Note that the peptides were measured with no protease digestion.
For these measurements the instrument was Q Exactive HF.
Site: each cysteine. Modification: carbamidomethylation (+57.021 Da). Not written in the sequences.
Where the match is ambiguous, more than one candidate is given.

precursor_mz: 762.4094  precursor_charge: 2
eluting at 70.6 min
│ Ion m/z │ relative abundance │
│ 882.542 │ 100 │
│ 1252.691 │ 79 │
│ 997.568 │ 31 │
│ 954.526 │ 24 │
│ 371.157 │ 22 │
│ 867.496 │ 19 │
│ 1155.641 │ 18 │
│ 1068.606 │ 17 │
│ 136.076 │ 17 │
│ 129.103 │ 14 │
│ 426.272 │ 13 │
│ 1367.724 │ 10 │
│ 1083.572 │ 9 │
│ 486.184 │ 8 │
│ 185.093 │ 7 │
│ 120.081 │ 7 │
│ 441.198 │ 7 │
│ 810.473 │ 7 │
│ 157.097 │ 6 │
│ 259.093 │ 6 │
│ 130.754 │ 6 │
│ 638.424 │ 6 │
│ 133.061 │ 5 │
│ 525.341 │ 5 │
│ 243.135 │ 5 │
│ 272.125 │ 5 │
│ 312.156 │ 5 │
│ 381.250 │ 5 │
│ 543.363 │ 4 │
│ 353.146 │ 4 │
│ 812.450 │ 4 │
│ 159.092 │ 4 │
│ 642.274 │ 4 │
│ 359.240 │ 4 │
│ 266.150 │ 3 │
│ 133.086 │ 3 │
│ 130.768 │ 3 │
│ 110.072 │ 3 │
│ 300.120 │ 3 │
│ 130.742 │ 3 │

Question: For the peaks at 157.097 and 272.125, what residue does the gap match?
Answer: The gap comes to 115.028. The residue that fits is aspartate (D), residue mass 115.027.

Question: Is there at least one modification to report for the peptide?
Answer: No, there is none to report.

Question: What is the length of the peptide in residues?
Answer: 15 residues long.

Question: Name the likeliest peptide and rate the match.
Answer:
* GVDPSADPELALALR | very strong, 99%

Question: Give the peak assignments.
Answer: 129.103 is a2, 157.097 is b2, 185.093 is internal PS, 243.135 is internal EL, 272.125 is b3, 300.120 is internal DPS, 312.156 is internal VDP, 359.240 is y3, 371.157 is internal DPSA, 543.363 is y5, 642.274 is b7, 882.542 is y8, 997.568 is y9, 1068.606 is y10, 1155.641 is y11, 1252.691 is y12, 1367.724 is y13

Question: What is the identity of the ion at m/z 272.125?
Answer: The ion b3 accounts for m/z 272.125: the first 3 residues (GVD), charge 1+.

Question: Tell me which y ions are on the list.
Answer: y3, y5, y8, y9, y10, y11, y12 and y13.

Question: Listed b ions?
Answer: b2, b3 and b7.